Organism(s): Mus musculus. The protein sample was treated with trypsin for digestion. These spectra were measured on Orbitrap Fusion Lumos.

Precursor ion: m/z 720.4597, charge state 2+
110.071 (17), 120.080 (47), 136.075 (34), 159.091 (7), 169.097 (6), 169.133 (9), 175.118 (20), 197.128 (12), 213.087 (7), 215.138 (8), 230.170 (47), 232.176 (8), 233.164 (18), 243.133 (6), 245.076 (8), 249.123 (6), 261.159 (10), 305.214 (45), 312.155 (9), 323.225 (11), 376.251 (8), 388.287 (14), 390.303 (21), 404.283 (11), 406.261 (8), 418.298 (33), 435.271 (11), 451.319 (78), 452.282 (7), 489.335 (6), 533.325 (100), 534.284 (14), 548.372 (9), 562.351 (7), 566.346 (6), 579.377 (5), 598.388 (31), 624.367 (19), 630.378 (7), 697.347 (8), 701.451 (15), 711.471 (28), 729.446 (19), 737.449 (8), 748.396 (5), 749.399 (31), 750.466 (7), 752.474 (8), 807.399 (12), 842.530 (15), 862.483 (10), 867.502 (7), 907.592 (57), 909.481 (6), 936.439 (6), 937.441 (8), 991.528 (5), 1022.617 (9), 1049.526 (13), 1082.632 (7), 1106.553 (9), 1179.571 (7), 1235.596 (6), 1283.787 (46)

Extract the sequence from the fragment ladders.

The neutral mass is 1438.905 Da for the 2+ precursor at m/z 720.4597.

With water plus a proton (19.018) as the starting point, the y ladder from the C-terminus reads:
y1 451.319: +432.301 = K(+304.21)
y2 598.388: +147.069 = F
y3 711.471: +113.083 = L/I
y5 907.592: +196.121 = a gap that fits P + V (order open)
y6 1022.617: +115.025 = D
Difference between MH+ and the last y ion: 417.30 = L/I with the terminal +304.21

b ladder, read from the N-terminal end, beginning with a proton (1.007):
b1 418.298: +417.291 = L/I with the terminal +304.21
b2 533.325: +115.027 = D
b3 630.378: +97.053 = P
b4 729.446: +99.068 = V
b5 842.530: +113.084 = L/I
Going from the last b ion to the whole peptide (MH+ minus water): 579.37 = a gap that fits F + K(+304.21) (order open)

[+304.2071]-LDPVLFK[+304.2071] matches; calculated mass 1438.904 Da. Note that the steps do not separate L from I.

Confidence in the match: confident, 99%
Peak annotations: 120.080: immonium F, 169.133: int(PV-CO), 197.128: int(PV), 213.087: int(DP), 233.164: int(LF-CO), 261.159: int(LF), 305.214: cleaved tag, 312.155: int(DPV), 390.303: a1+, 418.298: b1+, 451.319: y1+, 533.325: b2+, 598.388: y2+, 630.378: b3+, 701.451: a4+, 711.471: y3+, 729.446: b4+, 842.530: b5+, 907.592: y5+, 1022.617: y6+